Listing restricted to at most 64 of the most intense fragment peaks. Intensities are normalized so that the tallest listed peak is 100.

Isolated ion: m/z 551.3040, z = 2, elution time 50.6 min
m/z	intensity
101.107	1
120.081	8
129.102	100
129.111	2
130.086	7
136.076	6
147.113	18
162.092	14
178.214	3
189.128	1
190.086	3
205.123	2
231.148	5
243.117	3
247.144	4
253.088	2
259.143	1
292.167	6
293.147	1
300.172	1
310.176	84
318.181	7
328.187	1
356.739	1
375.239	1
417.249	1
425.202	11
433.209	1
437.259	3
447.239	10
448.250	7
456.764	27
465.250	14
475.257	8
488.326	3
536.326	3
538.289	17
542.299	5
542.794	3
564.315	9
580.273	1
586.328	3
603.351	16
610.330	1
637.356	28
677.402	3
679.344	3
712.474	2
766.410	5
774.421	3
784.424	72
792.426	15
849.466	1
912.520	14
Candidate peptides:
1. (+42.01)-FKFVLDYK (90%)
Modified residues: acetylation on the N-terminus; Calculated mass: 1100.5906 Da; Mass error: +2.6 ppm; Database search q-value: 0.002
Assigned peaks: y_1-H2O at 129.102, y_2 at 310.176, y_6 at 784.424, y_5 at 637.356, y_7²⁺ at 456.764, y_1 at 147.113, y_4 at 538.289, b_6 at 792.426, y_7 at 912.520, b_3 at 465.250, a_1 at 162.092, y_3 at 425.202, b_3-H2O at 447.239, b_4 at 564.315, imm. F at 120.081, internal FVLD at 475.257, y_7-NH3²⁺ at 448.250, y_1-NH3 at 130.086, b_2 at 318.181, y_2-H2O at 292.167, imm. Y at 136.076, prec-H2O²⁺ at 542.299, y_6-H2O at 766.410, internal FV at 247.144, b_5 at 677.402, prec-NH3²⁺ at 542.794, b_6-H2O at 774.421, b_1 at 190.086, a_4 at 536.326, a_3 at 437.259, internal KFVL at 488.326, imm. K at 101.107, internal VLD at 328.187, y_2-NH3 at 293.147, b_2-H2O at 300.172, internal KFV at 375.239

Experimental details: The sample: run type: standard; material: synthetic tryptic peptide pool. MS instrument: Orbitrap Fusion ETD | fragmentation: HCD. Origin: chemical peptide synthesis.